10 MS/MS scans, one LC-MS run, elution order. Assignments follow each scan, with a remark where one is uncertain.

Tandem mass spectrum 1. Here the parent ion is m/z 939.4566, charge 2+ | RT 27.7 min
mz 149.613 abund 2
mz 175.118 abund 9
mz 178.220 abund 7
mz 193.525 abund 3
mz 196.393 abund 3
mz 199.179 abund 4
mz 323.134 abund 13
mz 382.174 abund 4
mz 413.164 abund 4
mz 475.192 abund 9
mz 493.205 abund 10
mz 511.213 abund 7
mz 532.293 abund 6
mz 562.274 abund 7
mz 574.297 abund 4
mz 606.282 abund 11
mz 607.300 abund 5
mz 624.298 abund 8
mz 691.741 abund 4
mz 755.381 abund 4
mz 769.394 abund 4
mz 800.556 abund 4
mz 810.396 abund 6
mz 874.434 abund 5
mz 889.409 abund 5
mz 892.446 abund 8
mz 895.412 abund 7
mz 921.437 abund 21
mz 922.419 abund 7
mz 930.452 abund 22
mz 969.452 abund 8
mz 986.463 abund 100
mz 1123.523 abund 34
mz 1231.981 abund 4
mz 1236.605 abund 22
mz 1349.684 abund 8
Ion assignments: y1 +R at 175.118 | y9 at 889.409 | y10 +P at 986.463 | y11 +H at 1123.523 | y12 +L at 1236.605 | y13 +I at 1349.684 | y15(2+) +ST at 769.394 | b7 at 755.381 | b8 +H at 892.446 | b3-H2O at 323.134 | b5-H2O at 511.213 | b6-H2O at 624.298 | b8-H2O at 874.434 | precursor-H2O(2+) at 930.452
Hits: {"EPNSTILHPNGGTEQGAR": 0.90}
Mods: none; Precursor mass error: -2.2 ppm; From protein: Plasma membrane ascorbate-dependent reductase CYBRD1 (CYBRD1, Q53TN4)

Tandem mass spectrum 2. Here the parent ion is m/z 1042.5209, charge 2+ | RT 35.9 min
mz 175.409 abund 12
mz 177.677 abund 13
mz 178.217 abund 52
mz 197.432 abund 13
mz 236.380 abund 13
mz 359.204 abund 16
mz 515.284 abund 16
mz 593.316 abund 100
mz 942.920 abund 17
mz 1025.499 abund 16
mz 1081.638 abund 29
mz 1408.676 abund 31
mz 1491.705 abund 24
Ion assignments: y3 +PSR at 359.204 | y5 +PH at 593.316 | y12 at 1408.676 | b13 at 1491.705
Hits: {"KAFTEVTQTELQDPHPSR": 0.60, "something unlisted": 0.40}

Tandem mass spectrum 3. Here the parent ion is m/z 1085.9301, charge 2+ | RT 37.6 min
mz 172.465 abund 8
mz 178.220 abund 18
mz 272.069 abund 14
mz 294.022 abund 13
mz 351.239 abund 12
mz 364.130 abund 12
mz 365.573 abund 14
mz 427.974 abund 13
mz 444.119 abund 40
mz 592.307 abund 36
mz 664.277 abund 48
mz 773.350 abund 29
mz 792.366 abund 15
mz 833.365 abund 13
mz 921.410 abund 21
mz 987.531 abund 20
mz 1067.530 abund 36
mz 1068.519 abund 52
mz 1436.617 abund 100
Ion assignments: y5 at 664.277 | y6 +K at 792.366 | y7 +E at 921.410 | y12 at 1436.617 | b2-H2O at 272.069 | b4-H2O at 444.119
Hits: {"EC[Carbamidomethyl]GDLC[Carbamidomethyl]PGTMEEKPMC[Carbamidomethyl]EK": 0.60, "something unlisted": 0.40}

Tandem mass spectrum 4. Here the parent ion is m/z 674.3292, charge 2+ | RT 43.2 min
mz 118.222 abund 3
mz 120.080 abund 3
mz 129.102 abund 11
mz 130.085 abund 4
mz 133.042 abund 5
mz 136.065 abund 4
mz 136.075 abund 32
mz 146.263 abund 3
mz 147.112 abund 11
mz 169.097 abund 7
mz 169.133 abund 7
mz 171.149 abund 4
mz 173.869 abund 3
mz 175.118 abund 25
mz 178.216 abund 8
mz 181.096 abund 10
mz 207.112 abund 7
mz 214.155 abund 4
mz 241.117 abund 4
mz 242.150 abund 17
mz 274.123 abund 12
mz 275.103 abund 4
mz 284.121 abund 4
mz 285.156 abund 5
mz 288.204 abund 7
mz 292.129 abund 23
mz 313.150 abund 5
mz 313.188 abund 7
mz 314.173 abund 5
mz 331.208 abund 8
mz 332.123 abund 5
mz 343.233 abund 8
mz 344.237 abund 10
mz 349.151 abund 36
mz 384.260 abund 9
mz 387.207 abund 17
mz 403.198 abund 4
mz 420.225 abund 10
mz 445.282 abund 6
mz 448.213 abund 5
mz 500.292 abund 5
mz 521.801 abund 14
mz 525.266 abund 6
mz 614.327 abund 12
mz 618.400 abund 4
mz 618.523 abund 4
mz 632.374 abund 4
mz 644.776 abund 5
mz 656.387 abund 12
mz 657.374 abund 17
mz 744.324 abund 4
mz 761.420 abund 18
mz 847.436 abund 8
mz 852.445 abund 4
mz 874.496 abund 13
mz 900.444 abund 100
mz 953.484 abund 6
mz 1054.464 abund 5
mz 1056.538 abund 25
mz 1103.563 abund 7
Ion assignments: y1 +R at 175.118 | y3 +VG at 331.208 | y8 at 900.444 | y10 +GV at 1056.538 | b2 +YQ at 292.129 | b3 +G at 349.151 | b2-H2O at 274.123 | b2-NH3 at 275.103 | b3-NH3 at 332.123 | internal-QGV at 285.156 | imm(Y) at 136.075
Hits: {"YQGVPVEEDVGR": 0.90}
Mods: none; Precursor mass error: -2.1 ppm; From protein: Sodium-coupled neutral amino acid transporter 7 (SLC38A7, Q9NVC3)

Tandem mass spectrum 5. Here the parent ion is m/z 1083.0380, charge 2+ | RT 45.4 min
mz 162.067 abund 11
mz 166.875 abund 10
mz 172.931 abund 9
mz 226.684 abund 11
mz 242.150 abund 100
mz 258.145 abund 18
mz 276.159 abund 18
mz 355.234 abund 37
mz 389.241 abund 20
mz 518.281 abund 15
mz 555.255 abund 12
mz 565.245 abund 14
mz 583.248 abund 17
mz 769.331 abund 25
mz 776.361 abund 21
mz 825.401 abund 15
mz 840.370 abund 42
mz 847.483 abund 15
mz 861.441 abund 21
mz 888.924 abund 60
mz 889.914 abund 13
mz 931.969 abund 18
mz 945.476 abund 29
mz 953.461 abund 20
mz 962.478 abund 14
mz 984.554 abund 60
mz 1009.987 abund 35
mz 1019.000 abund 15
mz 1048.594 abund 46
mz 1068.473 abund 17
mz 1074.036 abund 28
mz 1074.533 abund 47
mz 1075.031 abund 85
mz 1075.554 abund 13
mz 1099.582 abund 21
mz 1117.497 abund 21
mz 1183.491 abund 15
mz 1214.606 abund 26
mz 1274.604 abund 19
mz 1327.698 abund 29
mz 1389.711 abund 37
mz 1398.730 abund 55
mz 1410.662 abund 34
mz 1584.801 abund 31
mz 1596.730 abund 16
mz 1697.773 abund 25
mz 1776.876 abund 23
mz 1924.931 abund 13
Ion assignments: y2 +EK at 276.159 | y3 +L at 389.241 | y4 +E at 518.281 | y6 +EE at 776.361 | y9 +PED at 1117.497 | y11 +HR at 1410.662 | y13 +GE at 1596.730 | y14 +T at 1697.773 | y16(2+) +LL at 962.478 | b2 +LQ at 242.150 | b3 +L at 355.234 | b9 at 1048.594 | b12 +PED at 1389.711 | b15(2+) +EEE at 888.924 | b16(2+) +L at 945.476 | b17(2+) +E at 1009.987 | y2-H2O at 258.145 | y14-H2O(2+) at 840.370 | y16-H2O(2+) at 953.461 | precursor-H2O(2+) at 1074.036 | precursor-NH3(2+) at 1074.533 | precursor-NH3(2+) M+1 at 1075.031
Hits: {"LQLLTGEHRPEDEEELEK": 0.99}
Mods: none; Precursor mass error: -1.5 ppm; From protein: Metaxin-1 (MTX1, Q13505)
Further peaks fit a co-eluting peptide: SGVSDHWALDDHHALHLTR (2+), giving b6 at 583.248 | b7 at 769.331 | y8 at 984.554 | b10 at 1068.473 | y9 at 1099.582 | y10 at 1214.606 | y11 at 1327.698 | y12 at 1398.730 | y13 at 1584.801

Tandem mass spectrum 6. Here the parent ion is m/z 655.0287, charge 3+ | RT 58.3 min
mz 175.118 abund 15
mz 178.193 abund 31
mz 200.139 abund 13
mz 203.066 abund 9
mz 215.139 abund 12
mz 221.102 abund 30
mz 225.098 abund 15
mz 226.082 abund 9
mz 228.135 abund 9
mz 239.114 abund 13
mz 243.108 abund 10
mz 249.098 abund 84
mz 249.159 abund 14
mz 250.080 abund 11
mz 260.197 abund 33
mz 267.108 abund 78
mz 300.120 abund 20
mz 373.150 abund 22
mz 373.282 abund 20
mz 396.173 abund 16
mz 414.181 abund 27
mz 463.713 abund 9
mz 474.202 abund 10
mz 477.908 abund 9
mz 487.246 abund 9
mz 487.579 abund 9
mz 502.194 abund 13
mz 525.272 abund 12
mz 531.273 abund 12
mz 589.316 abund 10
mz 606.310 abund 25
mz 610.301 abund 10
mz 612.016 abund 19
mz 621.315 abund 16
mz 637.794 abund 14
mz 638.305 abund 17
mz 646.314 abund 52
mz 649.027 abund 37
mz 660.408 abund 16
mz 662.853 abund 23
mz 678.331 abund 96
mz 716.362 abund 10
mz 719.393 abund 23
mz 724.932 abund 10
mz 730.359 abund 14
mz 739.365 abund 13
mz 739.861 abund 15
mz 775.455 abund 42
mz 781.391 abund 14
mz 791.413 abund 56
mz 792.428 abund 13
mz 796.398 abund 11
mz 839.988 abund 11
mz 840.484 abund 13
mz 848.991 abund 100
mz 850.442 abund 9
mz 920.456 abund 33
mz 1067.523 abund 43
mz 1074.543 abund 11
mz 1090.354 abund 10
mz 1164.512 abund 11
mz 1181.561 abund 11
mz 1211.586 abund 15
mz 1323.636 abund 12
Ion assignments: y2 +LK at 260.197 | y3 +L at 373.282 | y12(2+) at 660.408 | y13(2+) +E at 724.932 | y14(2+) +T at 775.455 | y15(2+) +F at 848.991 | y16(3+) +H at 612.016 | b2 +EH at 267.108 | b3 +F at 414.181 | b13(2+) at 739.365 | y15-H2O(2+) at 839.988 | y15-NH3(2+) at 840.484 | b2-H2O at 249.098 | b8-H2O(2+) at 463.713 | b12-NH3 at 1323.636 | b13-H2O(2+) at 730.359 | a2 at 239.114 | precursor-H2O(3+) at 649.027 | b13(2+) M+1 at 739.861
Hits: {"EHFTEGSRPVLSHLLLK": 0.90}
Mods: none; Precursor mass error: -2.3 ppm; From protein: UDP-glucuronosyltransferase 3A2 (UGT3A2, Q3SY77)
Further peaks fit a co-eluting peptide: QNFEIGNNFAR (2+), giving y1 at 175.118 | b2 at 243.108 | y5 at 621.315 | y6 at 678.331 | y7 at 791.413 | y8 at 920.456 | y9 at 1067.523

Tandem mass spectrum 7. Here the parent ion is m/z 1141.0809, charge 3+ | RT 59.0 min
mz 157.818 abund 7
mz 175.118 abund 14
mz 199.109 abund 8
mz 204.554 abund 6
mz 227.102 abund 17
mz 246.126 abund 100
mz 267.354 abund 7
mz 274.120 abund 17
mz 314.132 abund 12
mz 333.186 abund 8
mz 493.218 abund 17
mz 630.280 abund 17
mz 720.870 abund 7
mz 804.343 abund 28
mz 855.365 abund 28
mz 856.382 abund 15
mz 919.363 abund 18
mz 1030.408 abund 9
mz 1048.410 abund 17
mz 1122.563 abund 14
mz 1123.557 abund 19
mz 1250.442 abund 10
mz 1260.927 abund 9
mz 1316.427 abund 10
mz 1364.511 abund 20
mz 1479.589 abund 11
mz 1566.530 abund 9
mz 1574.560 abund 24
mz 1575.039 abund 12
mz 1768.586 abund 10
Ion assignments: y1 +R at 175.118 | y3 +AS at 333.186 | y4 +C[Carbamidomethyl] at 493.218 | y5 +H at 630.280 | y7 +SS at 804.343 | y8 +D at 919.363 | y9 +E at 1048.410 | y12 +NSD at 1364.511 | y15 +C[Carbamidomethyl]ED at 1768.586 | y21(2+) at 1260.927 | y26(2+) at 1574.560 | b2 +C[Carbamidomethyl]I at 274.120 | y9-H2O at 1030.408 | y22-NH3(2+) at 1316.427 | a2 at 246.126 | internal-PE-CO at 199.109 | internal-PE at 227.102 | internal-PES at 314.132
Hits: {"C[Carbamidomethyl]IPESWQC[Carbamidomethyl]DTFNDC[Carbamidomethyl]EDNSDEDSSHC[Carbamidomethyl]ASR": 0.90}
Mods: carbamidomethylation on C1, carbamidomethylation on C8, carbamidomethylation on C14 and carbamidomethylation on C25; Precursor mass error: -2.5 ppm; From protein: Low-density lipoprotein receptor-related protein 2 (LRP2, P98164)

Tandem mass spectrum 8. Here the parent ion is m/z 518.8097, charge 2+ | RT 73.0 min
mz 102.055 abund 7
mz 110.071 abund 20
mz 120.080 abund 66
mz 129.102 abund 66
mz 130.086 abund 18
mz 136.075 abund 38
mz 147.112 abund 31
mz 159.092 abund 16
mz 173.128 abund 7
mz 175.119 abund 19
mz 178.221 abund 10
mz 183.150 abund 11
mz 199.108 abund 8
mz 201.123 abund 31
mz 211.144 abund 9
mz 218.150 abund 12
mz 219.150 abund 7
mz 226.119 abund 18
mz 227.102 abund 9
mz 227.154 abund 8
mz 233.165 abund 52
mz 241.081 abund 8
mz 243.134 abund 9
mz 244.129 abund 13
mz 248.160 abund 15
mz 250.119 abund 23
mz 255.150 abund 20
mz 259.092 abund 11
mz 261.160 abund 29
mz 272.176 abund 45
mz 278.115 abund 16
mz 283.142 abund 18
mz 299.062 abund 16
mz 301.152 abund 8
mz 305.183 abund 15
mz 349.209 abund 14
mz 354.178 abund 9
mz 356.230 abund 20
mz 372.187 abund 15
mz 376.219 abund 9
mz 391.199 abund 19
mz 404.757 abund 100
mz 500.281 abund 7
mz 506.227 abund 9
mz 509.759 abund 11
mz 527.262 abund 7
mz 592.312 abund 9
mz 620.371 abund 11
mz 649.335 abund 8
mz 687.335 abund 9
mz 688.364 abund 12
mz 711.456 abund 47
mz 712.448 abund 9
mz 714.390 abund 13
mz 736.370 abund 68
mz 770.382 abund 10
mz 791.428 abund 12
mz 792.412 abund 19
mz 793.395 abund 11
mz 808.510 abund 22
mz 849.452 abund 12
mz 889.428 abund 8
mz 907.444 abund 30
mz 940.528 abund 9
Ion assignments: y1 +R at 175.119 | y6 at 711.456 | y6(2+) at 356.230 | y7 +P at 808.510 | y7(2+) at 404.757 | a2 at 201.123
Hits: {"DLPPLVVQR": 0.90}
Mods: none; Precursor mass error: -2.7 ppm; From protein: Biogenesis of lysosome-related organelles complex 1 subunit 3 (BLOC1S3, Q6QNY0)

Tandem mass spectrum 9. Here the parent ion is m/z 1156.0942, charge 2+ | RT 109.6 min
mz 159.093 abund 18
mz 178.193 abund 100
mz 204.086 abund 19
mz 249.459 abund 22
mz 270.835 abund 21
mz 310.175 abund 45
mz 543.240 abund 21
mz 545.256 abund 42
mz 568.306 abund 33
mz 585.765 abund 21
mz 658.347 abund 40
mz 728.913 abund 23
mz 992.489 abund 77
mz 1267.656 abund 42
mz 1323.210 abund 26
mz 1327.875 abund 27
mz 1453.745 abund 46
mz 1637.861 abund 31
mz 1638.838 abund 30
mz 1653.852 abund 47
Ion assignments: y2 +YK at 310.175 | y8 at 992.489 | y10 +FK at 1267.656 | y11 +W at 1453.745 | y13 +SL at 1653.852 | b5 at 545.256 | b6 +I at 658.347 | imm(W) at 159.093
Hits: {"SAEKEISLWFKPEELVDYK": 0.90}
Mods: none; Precursor mass error: -2.0 ppm; From protein: Nucleoside diphosphate kinase B (NME2, P22392)

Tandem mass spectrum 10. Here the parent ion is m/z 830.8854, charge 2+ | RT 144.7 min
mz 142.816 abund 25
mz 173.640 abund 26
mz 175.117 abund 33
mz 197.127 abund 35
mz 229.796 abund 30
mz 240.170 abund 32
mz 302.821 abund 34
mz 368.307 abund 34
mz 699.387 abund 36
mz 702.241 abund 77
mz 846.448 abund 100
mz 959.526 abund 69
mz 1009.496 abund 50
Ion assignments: y1 +R at 175.117 | y5 at 699.387 | y6 +F at 846.448 | y7 +L at 959.526 | b6 at 702.241
Hits: {"[Gln->pyro-Glu]-QTEDNMLFYTIFR": 0.90}
Mods: cyclisation to pyroglutamate on the N-terminus; Precursor mass error: -2.4 ppm; From protein: Regulator of MON1-CCZ1 complex (RMC1, Q96DM3)

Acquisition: Sample organism: Homo sapiens. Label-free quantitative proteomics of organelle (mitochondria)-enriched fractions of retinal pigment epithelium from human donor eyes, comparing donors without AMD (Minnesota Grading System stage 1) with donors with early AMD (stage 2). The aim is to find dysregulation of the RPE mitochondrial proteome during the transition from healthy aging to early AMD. Sample details: material: retinal pigment epithelium, organelle-enriched fraction; clinical group: early AMD (Minnesota Grading System stage 2). Proteolysis was carried out with trypsin. Acquired on Orbitrap Fusion Lumos.